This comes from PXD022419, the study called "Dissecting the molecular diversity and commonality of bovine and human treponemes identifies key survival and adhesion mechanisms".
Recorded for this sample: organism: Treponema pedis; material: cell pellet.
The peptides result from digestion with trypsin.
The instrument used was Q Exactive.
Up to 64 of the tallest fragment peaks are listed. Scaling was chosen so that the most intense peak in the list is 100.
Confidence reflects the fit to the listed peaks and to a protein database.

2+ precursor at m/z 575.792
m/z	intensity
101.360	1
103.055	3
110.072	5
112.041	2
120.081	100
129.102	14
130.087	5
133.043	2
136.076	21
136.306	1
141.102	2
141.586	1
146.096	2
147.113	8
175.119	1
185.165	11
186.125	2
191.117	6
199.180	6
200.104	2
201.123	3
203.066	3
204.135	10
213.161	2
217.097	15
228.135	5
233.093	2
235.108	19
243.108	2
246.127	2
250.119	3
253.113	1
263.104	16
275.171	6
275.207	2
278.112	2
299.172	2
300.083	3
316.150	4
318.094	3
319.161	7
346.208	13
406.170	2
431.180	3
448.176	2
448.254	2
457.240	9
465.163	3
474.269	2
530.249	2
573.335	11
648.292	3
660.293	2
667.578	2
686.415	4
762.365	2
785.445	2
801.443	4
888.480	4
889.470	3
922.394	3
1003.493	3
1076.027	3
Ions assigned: 147.113 = y1 +K, 204.135 = y2 +G, 275.171 = y3 +A, 346.208 = y4 +A, 474.269 = y5 +Q, 573.335 = y6 +V, 686.415 = y7 +I, 801.443 = y8 +D, 888.480 = y9 +S, 1003.493 = y10 +D, 263.104 = b2 +FD, 465.163 = b4 +SD, 129.102 = y1-18, 130.087 = y1-17, 186.125 = y2-18, 457.240 = y5-17, 235.108 = a2, 185.165 = internal IV-28, 200.104 = internal QA, 203.066 = internal DS, 213.161 = internal IV, 228.135 = internal VQ, 299.172 = internal VQA, 300.083 = internal DSD-18, 316.150 = internal SDI, 318.094 = internal DSD, 431.180 = internal DSDI, 120.081 = F immonium
Assignment: FDSDIVQAAGK, confident
PTMs: none; Formula: C50H79N13O18; Explained intensity: 69%; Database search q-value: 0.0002; Source protein: TPR domain-containing protein (TPE_2396, S5ZWS9); Position in protein: 200-210; Neutral mass: 1149.569 Da